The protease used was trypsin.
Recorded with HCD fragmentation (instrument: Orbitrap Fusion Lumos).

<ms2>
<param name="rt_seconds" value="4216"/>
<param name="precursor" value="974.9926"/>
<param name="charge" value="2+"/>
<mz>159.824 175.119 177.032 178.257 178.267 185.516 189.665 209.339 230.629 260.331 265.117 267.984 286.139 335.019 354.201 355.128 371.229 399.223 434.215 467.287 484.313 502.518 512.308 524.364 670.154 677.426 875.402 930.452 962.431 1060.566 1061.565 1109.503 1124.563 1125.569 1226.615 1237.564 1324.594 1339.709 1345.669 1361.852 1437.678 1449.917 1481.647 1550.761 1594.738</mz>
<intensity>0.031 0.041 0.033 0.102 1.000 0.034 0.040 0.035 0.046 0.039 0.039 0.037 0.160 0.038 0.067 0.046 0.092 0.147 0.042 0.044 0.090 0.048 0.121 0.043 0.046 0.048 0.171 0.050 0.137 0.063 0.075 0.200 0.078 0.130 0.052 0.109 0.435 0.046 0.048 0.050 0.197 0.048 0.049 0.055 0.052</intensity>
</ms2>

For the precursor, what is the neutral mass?
The expression (m/z − 1.00728) × 2 evaluates to 1947.971 Da.

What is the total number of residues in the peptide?
It has 18 residues.

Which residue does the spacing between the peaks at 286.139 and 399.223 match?
The residue mass of leucine or isoleucine (L/I) is 113.084, which matches the gap of 113.084.

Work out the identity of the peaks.
175.119 y1 +R; 434.215 y3 +QM; 875.402 y8; 962.431 y9 +S; 1109.503 y10 +F; 1237.564 y11 +Q; 1324.594 y12 +S; 1437.678 y13 +I; 1550.761 y14 +L; 286.139 b3 +LGD; 399.223 b4 +L; 512.308 b5 +L; 371.229 a4; 484.313 a5

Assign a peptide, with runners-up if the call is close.
LGDLLISQFSGPSAEQMR (99%)

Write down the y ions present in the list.
y1, y3, y8, y9, y10, y11, y12, y13 and y14.